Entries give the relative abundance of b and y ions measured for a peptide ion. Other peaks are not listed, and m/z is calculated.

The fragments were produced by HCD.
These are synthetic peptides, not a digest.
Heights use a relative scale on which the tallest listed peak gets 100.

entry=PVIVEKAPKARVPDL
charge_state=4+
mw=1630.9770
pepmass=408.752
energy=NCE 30
Mass|relative abundance|Annotation
132.102|71|y1
197.128|100|b2
247.129|11|y2
310.213|54|b3
333.713|1|b6^2
344.182|13|y3
365.561|1|y10^3
369.231|15|b7^2
397.252|33|b11^3
399.745|5|y7^2
409.281|16|b4
417.758|2|b8^2
430.275|11|b12^3
441.598|3|y12^3
443.250|1|y4
448.272|29|y8^2
462.626|3|b13^3
479.293|5|y13^3
481.805|1|b9^2
483.790|17|y9^2
500.968|56|b14^3
512.315|4|y14^3
538.324|16|b5
547.838|17|y10^2
595.374|6|b11^2
599.351|5|y5
612.359|13|y11^2
661.893|32|y12^2
666.419|6|b6
670.388|18|y6
718.435|5|y13^2
737.456|4|b7
798.483|5|y7
895.536|12|y8
966.573|4|y9
$$$$

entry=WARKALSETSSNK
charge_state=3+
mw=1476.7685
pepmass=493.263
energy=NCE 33
Mass|relative abundance|Annotation
147.113|45|y1
258.124|4|b2
261.156|28|y2
268.637|5|y5^2
271.664|2|b4^2
307.182|21|b5^2
348.188|29|y3
363.724|27|b6^2
376.675|2|y7^2
407.240|13|b7^2
414.225|7|b3
435.220|58|y4
471.761|19|b8^2
522.285|17|b9^2
532.783|1|y10^2
536.267|100|y5
542.320|18|b4
565.801|15|b10^2
609.317|13|b11^2
610.833|11|y11^2
613.357|37|b5
646.352|59|y12^2
665.310|56|y6
666.339|28|b12^2
726.441|28|b6
752.342|93|y7
813.473|9|b7
865.426|9|y8
936.463|3|y9
942.516|11|b8
1043.563|2|b9
1064.558|2|y10
$$$$

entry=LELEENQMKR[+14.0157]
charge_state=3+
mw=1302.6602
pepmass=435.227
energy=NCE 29
Mass|relative abundance|Annotation
189.135|27|y1
243.134|76|b2
317.230|13|y2
345.689|15|y5^2
410.211|31|y6^2
448.270|20|y3
474.732|48|y7^2
531.274|100|y8^2
576.329|18|y4
595.795|34|y9^2
690.372|36|y5
819.414|54|y6
948.457|30|y7
$$$$

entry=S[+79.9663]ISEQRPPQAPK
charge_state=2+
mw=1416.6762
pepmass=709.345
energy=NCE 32
Mass|relative abundance|Annotation
147.113|9|y1
244.166|100|y2
281.090|3|b2
315.203|24|y3
368.122|2|b3
443.261|1|y4
461.267|13|y8^2
525.788|8|y9^2
540.314|4|y5
569.304|39|y10^2
625.846|17|y11^2
637.367|45|y6
781.324|9|b6
793.468|13|y7
921.526|13|y8
1050.569|10|y9
1103.488|4|b9
1137.601|19|y10
1174.525|17|b10
$$$$